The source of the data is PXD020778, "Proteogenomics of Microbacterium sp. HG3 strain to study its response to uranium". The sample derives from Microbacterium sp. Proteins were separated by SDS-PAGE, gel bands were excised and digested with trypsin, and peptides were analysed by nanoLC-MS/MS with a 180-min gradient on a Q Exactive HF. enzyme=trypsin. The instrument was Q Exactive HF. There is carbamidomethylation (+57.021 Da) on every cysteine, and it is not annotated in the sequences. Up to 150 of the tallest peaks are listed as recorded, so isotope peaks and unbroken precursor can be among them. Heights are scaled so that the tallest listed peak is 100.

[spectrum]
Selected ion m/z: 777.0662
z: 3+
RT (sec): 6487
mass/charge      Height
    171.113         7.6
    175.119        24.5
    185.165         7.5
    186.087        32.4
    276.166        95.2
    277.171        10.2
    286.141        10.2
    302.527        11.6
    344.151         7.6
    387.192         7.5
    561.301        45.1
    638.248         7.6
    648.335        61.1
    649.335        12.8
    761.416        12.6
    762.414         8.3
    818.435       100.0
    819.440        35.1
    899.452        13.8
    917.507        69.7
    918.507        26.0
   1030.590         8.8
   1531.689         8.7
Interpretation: ANASLDDVLVEDGIVGISGIDTR, 0.99
Mass error: -1.8 ppm; Share of listed intensity explained: 93%; Neutral mass: 2328.177 Da
Annotation:
- 171.113: internal GI
- 175.119: y1
- 186.087: b2
- 276.166: y2
- 277.171: y2 M+1
- 286.141: internal DGI
- 344.151: b4
- 561.301: y5
- 648.335: y6
- 649.335: y6 M+1
- 761.416: y7
- 762.414: y7 M+1
- 818.435: y8
- 819.440: y8 M+1
- 899.452: b9
- 917.507: y9
- 918.507: y9 M+1
- 1030.590: y10